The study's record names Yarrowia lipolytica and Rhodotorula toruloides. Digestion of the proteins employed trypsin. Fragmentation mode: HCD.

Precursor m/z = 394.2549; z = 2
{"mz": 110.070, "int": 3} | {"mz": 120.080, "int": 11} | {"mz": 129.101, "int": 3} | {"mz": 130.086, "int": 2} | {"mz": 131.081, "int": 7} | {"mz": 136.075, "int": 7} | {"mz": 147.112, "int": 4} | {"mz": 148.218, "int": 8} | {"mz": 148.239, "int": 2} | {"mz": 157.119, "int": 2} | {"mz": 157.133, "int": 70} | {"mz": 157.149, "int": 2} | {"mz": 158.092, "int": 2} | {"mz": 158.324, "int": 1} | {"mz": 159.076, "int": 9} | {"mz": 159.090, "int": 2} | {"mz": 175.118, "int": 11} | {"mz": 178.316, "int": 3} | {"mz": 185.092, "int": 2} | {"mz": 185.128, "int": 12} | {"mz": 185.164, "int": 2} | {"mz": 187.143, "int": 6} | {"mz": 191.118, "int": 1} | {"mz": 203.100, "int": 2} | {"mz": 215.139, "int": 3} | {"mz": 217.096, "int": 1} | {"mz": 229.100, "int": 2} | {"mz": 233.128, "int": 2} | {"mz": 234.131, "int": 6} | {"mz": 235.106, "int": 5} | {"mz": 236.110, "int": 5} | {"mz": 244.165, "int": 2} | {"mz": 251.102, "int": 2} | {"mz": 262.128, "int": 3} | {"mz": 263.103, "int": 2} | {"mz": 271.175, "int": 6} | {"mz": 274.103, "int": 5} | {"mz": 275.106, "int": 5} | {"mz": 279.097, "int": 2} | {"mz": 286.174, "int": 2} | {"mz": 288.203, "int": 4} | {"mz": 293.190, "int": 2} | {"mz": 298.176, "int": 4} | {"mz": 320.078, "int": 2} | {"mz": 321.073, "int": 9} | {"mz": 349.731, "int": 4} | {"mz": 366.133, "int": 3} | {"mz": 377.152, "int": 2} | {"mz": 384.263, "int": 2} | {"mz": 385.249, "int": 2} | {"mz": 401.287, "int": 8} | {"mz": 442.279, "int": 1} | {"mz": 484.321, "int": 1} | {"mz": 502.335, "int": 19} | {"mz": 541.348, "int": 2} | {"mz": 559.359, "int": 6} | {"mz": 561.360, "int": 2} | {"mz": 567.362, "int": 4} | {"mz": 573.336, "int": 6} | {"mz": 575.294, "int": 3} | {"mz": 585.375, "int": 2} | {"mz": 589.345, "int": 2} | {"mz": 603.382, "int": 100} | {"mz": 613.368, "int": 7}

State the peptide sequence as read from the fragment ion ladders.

For the precursor at m/z 394.2549 in charge state 2+, the neutral mass is 786.495 Da.

The y ladder begins at 19.018 (water plus a proton) and is read from the C-terminus:
y1 175.118: +156.100 = R
y2 288.203: +113.085 = L/I
y3 401.287: +113.084 = L/I
y4 502.335: +101.048 = T
y5 603.382: +101.047 = T
Taking the last y ion from MH+ leaves 184.12 = a gap consistent with A + L/I

b ladder from the N-terminus, baseline proton = 1.007:
b2 185.128: +184.121 = a gap consistent with A + L/I
b3 286.174: +101.046 = T

Together the steps give [184.121]TTLLR, with each open stretch written as its mass. I and L are not distinguished.

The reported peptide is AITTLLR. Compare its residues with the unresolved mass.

The gap of 184.121 is AI, calculated 184.121.
Its calculated mass is 786.496 Da, and the precursor gives 786.495.

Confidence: 95%
Annotation:
y1 175.118
y2 288.203
y3 401.287
y4 502.335
y5 603.382
b2 185.128
b3 286.174
y1-NH3 158.092
y2-NH3 271.175
y3-NH3 384.263
y4-H2O 484.321
y5-H2O 585.375
y5-H2O 2+ 293.190
y6-H2O 2+ 349.731
a2 157.133
prec-H2O 2+ 385.249
internal-TT-H2O 185.092
internal-IT-CO 187.143
internal-TT 203.100
internal-IT 215.139